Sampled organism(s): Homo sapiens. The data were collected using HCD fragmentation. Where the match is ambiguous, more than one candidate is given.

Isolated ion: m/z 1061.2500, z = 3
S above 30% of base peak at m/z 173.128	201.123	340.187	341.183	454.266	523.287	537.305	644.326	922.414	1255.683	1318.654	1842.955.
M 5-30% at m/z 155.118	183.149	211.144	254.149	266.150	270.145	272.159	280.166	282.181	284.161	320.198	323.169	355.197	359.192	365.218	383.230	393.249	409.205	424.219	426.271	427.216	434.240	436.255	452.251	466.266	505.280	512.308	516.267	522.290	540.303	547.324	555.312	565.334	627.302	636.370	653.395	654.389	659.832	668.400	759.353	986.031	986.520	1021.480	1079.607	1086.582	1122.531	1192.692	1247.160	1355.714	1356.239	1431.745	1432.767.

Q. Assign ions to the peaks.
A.
y4 516.267
y5 +Q 644.326
y6 +D 759.353
y7 +Y 922.414
y8 +V 1021.480
y9 +T 1122.531
y11 +PV 1318.654
y11(2+) 659.832
y12 +L 1431.745
y16 1842.955
y17(2+) +K 986.031
y22(2+) 1255.683
b2 +SL 201.123
b3 +A 272.159
b4 +S 359.192
y5-NH3 627.302
y22-NH3(2+) 1247.160
b3-H2O 254.149
b4-H2O 341.183
b5-H2O 454.266
b6-H2O 555.312
b7-H2O 654.389
a2 173.128
int(PL-CO) 183.149
int(PL) 211.144
int(PLE) 340.187
int(SIKP) 426.271
int(PLES) 427.216
int(PLESI) 540.303
int(PLESIK) 668.400

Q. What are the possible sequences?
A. SLASITVPLESIKPSNILPVTVYDQHGFR 99%

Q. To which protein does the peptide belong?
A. ADP-ribosylation factor-binding protein GGA1 (GGA1, Q9UJY5), residues 496 to 524.

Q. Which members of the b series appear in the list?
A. b2, b3 and b4.

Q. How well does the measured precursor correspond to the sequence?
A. m/z calculated: 1061.2467. Resulting error: +3.1 ppm.

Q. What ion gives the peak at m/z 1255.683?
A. It is y22(2+) at m/z 1255.683: the last 22 residues (PLESIKPSNILPVTVYDQHGFR), charge 2+.